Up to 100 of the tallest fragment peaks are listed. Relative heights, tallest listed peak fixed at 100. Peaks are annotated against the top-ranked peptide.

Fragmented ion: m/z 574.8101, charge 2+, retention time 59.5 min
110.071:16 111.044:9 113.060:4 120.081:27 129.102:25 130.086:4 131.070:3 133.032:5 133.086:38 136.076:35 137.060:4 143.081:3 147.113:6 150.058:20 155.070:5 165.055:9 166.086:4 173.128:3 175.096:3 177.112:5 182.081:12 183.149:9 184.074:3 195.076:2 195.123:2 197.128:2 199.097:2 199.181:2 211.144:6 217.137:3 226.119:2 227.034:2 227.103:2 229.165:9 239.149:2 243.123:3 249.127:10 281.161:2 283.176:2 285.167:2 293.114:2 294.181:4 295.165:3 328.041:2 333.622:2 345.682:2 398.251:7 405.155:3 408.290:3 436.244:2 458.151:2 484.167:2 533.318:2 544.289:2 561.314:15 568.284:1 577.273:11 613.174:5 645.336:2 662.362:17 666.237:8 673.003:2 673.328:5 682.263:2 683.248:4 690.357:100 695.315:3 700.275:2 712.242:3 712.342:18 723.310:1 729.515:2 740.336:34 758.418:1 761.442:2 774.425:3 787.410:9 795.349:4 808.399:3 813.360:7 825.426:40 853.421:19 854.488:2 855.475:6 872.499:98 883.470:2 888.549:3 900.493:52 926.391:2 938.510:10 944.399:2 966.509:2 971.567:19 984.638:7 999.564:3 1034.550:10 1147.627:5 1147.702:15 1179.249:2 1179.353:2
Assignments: y1 = 150.058, y2 = 249.127, b2 = 285.167, b3 = 398.251, b4 = 561.314, b4^2+ = 281.161, b5 = 690.357, b5^2+ = 345.682, b6 = 787.410, b7 = 900.493, b8 = 999.564, b4-NH3 = 544.289, b5-NH3 = 673.328, b7-NH3 = 883.470, a4 = 533.318, a5 = 662.362, a7 = 872.499, a8 = 971.567, imm(Y) = 136.076
Proposed peptide: RQLYEPLVM
Est. probability: 99%
Next best: none found
Calculated mass: 1147.6060 Da | Observed mass: 1147.606 Da | Order not shown by the fragments: R1-Q2

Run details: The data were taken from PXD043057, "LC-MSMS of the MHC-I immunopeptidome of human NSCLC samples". The analysed material came from Homo sapiens. Conditions of this sample: material: lung tumor tissue; clinical group: non-small cell lung carcinoma; extract: MHC class I immunoprecipitation (W6/32), eluted peptides. These peptides were analyzed without prior protease digestion. Spectra were acquired on orbitrap.